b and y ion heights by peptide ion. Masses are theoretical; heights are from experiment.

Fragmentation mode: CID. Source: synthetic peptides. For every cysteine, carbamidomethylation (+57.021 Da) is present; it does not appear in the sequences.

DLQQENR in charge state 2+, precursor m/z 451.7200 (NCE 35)
- 175.119;21.3 "y1"
- 229.118;22.4 "b2"
- 289.162;19.2 "y2"
- 337.664;100.0 "y5^2"
- 357.177;24.6 "b3"
- 394.206;8.3 "y6^2"
- 418.204;29.2 "y3"
- 485.235;11.3 "b4"
- 546.263;72.9 "y4"
- 614.278;15.7 "b5"
- 674.322;60.3 "y5"
- 728.321;23.5 "b6"
- 787.406;0.4 "y6"

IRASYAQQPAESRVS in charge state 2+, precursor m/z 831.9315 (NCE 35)
- 270.192;2.1 "b2"
- 341.230;1.1 "b3"
- 361.219;2.2 "y3"
- 373.196;0.4 "y7^2"
- 428.262;1.1 "b4"
- 437.225;0.8 "y8^2"
- 448.251;34.6 "y4"
- 459.743;0.8 "b8^2"
- 501.254;0.5 "y9^2"
- 508.270;0.5 "b9^2"
- 536.773;0.4 "y10^2"
- 543.788;0.9 "b10^2"
- 577.294;2.4 "y5"
- 591.325;3.6 "b5"
- 608.309;1.1 "b11^2"
- 618.304;1.0 "y11^2"
- 648.331;1.8 "y6"
- 662.362;4.8 "b6"
- 697.339;0.4 "y13^2"
- 729.876;100.0 "b13^2"
- 745.384;31.8 "y7"
- 775.390;4.8 "y14^2"
- 779.410;29.8 "b14^2"
- 790.421;14.1 "b7"
- 873.442;8.2 "y8"
- 918.479;35.6 "b8"
- 1001.501;6.4 "y9"
- 1015.532;0.8 "b9"
- 1072.538;11.0 "y10"
- 1086.569;7.5 "b10"
- 1215.612;56.6 "b11"
- 1235.601;4.6 "y11"
- 1302.644;2.8 "b12"
- 1322.634;6.5 "y12"
- 1393.671;15.9 "y13"

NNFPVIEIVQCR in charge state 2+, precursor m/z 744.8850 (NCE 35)
- 229.093;5.9 "b2"
- 335.150;5.2 "y2"
- 376.162;32.6 "b3"
- 459.247;0.2 "y7^2"
- 463.208;15.1 "y3"
- 473.214;0.5 "b4"
- 557.308;8.3 "y9^2"
- 562.277;12.8 "y4"
- 572.283;2.8 "b5"
- 630.842;26.1 "y10^2"
- 675.361;10.8 "y5"
- 685.367;7.4 "b6"
- 687.864;1.7 "y11^2"
- 804.403;19.6 "y6"
- 814.409;3.9 "b7"
- 917.487;11.0 "y7"
- 927.493;4.5 "b8"
- 1016.556;2.8 "y8"
- 1026.562;7.2 "b9"
- 1113.609;100.0 "y9"
- 1154.620;4.2 "b10"
- 1260.677;7.8 "y10"
- 1314.651;1.5 "b11"

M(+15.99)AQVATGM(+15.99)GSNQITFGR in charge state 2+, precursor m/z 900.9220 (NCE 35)
- 347.138;24.8 "b3"
- 379.209;31.3 "y3"
- 446.207;24.4 "b4"
- 461.741;0.2 "y8^2"
- 480.257;100.0 "y4"
- 490.251;1.3 "y9^2"
- 517.244;18.4 "b5"
- 563.769;0.4 "y10^2"
- 593.341;31.4 "y5"
- 618.292;13.8 "b6"
- 642.804;3.0 "y12^2"
- 675.313;4.7 "b7"
- 678.322;2.5 "y13^2"
- 721.399;19.9 "y6"
- 727.856;2.2 "y14^2"
- 791.886;27.9 "y15^2"
- 822.348;16.2 "b8"
- 827.404;3.7 "y16^2"
- 835.442;23.2 "y7"
- 879.370;8.0 "b9"
- 922.474;13.3 "y8"
- 966.402;7.1 "b10"
- 979.496;64.1 "y9"
- 1080.445;7.5 "b11"
- 1126.531;25.2 "y10"
- 1183.552;90.4 "y11"
- 1208.503;14.7 "b12"
- 1284.600;92.7 "y12"
- 1321.588;48.6 "b13"
- 1355.637;91.0 "y13"
- 1422.635;18.5 "b14"
- 1454.706;30.4 "y14"
- 1569.704;20.0 "b15"
- 1582.764;1.9 "y15"
- 1626.725;4.3 "b16"
- 1653.801;0.4 "y16"

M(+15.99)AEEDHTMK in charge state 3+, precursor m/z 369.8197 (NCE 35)
- 147.113;9.1 "y1"
- 219.080;7.8 "b2"
- 258.634;20.6 "y4^2"
- 278.153;4.4 "y2"
- 316.147;32.2 "y5^2"
- 348.122;100.0 "b3"
- 365.129;1.0 "b6^2"
- 379.201;17.5 "y3"
- 380.668;14.4 "y6^2"
- 415.653;37.6 "b7^2"
- 445.190;70.0 "y7^2"
- 477.165;16.9 "b4"
- 480.708;44.0 "y8^2"
- 481.173;49.3 "b8^2"
- 516.260;22.1 "y4"
- 592.192;2.5 "b5"
- 631.287;2.0 "y5"
- 760.329;1.5 "y6"
- 830.299;3.9 "b7"

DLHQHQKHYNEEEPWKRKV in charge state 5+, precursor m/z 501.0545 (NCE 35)
- 177.464;0.2 "y4^3"
- 211.103;2.2 "b5^3"
- 229.118;4.4 "b2"
- 239.490;1.5 "y5^3"
- 246.181;2.1 "y2"
- 271.841;0.8 "y6^3"
- 296.488;0.4 "b7^3"
- 314.855;1.5 "y7^3"
- 316.151;4.2 "b5^2"
- 342.174;2.1 "b8^3"
- 357.870;5.3 "y8^3"
- 366.177;5.5 "b3"
- 380.180;3.5 "b6^2"
- 402.282;6.1 "y3"
- 407.258;58.5 "y6^2"
- 438.898;7.9 "y10^3"
- 471.780;100.0 "y7^2"
- 493.253;20.2 "y11^3"
- 494.236;34.3 "b4"
- 512.757;2.5 "b8^2"
- 520.571;10.3 "b12^3"
- 530.377;31.6 "y4"
- 536.301;15.2 "y8^2"
- 538.939;14.5 "y12^3"
- 563.585;23.9 "b13^3"
- 581.637;8.7 "y13^3"
- 594.289;7.8 "b9^2"
- 595.936;13.6 "b14^3"
- 600.822;36.8 "y9^2"
- 624.323;8.6 "y14^3"
- 631.295;6.6 "b5"
- 651.310;5.8 "b10^2"
- 657.844;18.2 "y10^2"
- 657.963;18.2 "b15^3"
- 670.010;4.9 "y15^3"
- 700.661;3.5 "b16^3"
- 712.696;3.7 "y16^3"
- 715.832;3.3 "b11^2"
- 716.457;6.8 "y5"
- 758.382;2.8 "y17^3"
- 759.353;2.0 "b6"
- 780.353;6.9 "b12^2"
- 795.393;0.2 "b18^3"
- 796.077;0.8 "y18^3"
- 807.905;5.0 "y12^2"
- 813.509;3.5 "y6"
- 844.874;2.2 "b13^2"
- 871.952;0.1 "y13^2"
- 887.448;1.2 "b7"
- 942.552;0.1 "y7"
- 986.440;0.1 "b15^2"
- 1004.511;0.1 "y15^2"
- 1024.507;0.1 "b8"
- 1050.488;0.1 "b16^2"
- 1068.540;0.3 "y16^2"
- 1071.595;0.1 "y8"
- 1187.570;0.2 "b9"
- 1200.637;0.1 "y9"

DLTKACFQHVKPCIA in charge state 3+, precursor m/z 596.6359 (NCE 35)
- 203.139;4.9 "y2"
- 229.118;11.9 "b2"
- 265.153;0.8 "b5^2"
- 330.166;10.3 "b3"
- 344.197;1.4 "y6^2"
- 345.168;2.9 "b6^2"
- 363.170;2.0 "y3"
- 412.726;15.7 "y7^2"
- 458.261;3.7 "b4"
- 460.222;19.5 "y4"
- 476.755;8.1 "y8^2"
- 482.731;15.9 "b8^2"
- 529.298;23.6 "b5"
- 550.289;10.6 "y9^2"
- 588.317;43.4 "y5"
- 600.795;7.2 "b10^2"
- 630.305;16.3 "y10^2"
- 664.843;25.5 "b11^2"
- 665.823;65.0 "y11^2"
- 687.386;28.9 "y6"
- 689.329;10.8 "b6"
- 713.369;8.8 "b12^2"
- 729.871;54.5 "y12^2"
- 780.395;100.0 "y13^2"
- 793.384;44.8 "b13^2"
- 824.445;26.8 "y7"
- 836.397;10.9 "b7"
- 849.926;21.5 "b14^2"
- 952.503;1.3 "y8"
- 964.456;13.1 "b8"
- 1099.572;1.1 "y9"
- 1101.515;4.0 "b9"
- 1200.583;2.4 "b10"
- 1259.602;0.3 "y10"
- 1330.640;0.2 "y11"

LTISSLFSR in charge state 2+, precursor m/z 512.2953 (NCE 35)
- 175.119;2.3 "y1"
- 215.139;33.1 "b2"
- 262.151;11.3 "y2"
- 305.171;0.1 "y5^2"
- 328.223;2.3 "b3"
- 405.229;25.4 "y7^2"
- 409.219;35.4 "y3"
- 415.255;12.9 "b4"
- 455.753;5.3 "y8^2"
- 502.287;6.1 "b5"
- 522.303;20.5 "y4"
- 609.336;37.8 "y5"
- 615.371;7.2 "b6"
- 696.367;77.4 "y6"
- 762.440;2.7 "b7"
- 809.452;100.0 "y7"
- 849.472;1.1 "b8"
- 910.499;7.1 "y8"

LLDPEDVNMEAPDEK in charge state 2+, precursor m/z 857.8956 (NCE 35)
- 276.155;3.8 "y2"
- 342.202;11.8 "b3"
- 391.182;1.4 "y3"
- 410.181;0.1 "y7^2"
- 439.255;0.2 "b4"
- 467.203;0.1 "y8^2"
- 488.235;36.4 "y4"
- 559.272;23.1 "y5"
- 568.298;1.9 "b5"
- 638.772;0.4 "y11^2"
- 683.325;4.8 "b6"
- 687.298;100.0 "y12^2"
- 688.315;15.8 "y6"
- 744.812;51.4 "y13^2"
- 782.393;15.1 "b7"
- 801.354;4.4 "y14^2"
- 819.355;8.2 "y7"
- 896.436;4.0 "b8"
- 933.398;27.5 "y8"
- 1027.476;7.2 "b9"
- 1032.467;9.0 "y9"
- 1147.494;11.7 "y10"
- 1156.519;16.8 "b10"
- 1227.556;29.7 "b11"
- 1276.536;2.6 "y11"
- 1324.609;0.3 "b12"
- 1373.589;40.2 "y12"
- 1439.636;4.7 "b13"
- 1488.616;19.6 "y13"
- 1568.678;1.9 "b14"
- 1601.700;0.2 "y14"

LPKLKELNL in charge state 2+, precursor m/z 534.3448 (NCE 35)
- 211.144;5.4 "b2"
- 246.145;4.2 "y2"
- 290.713;0.2 "b5^2"
- 308.687;0.1 "y5^2"
- 339.239;6.3 "b3"
- 355.234;2.3 "b6^2"
- 359.229;1.3 "y3"
- 365.229;0.2 "y6^2"
- 411.776;2.0 "b7^2"
- 429.276;41.2 "y7^2"
- 452.323;7.6 "b4"
- 468.797;21.2 "b8^2"
- 477.803;100.0 "y8^2"
- 488.271;2.1 "y4"
- 580.418;4.0 "b5"
- 616.366;9.0 "y5"
- 709.461;3.5 "b6"
- 729.451;16.9 "y6"
- 822.545;9.9 "b7"
- 857.545;15.1 "y7"
- 936.588;4.1 "b8"
- 954.598;4.3 "y8"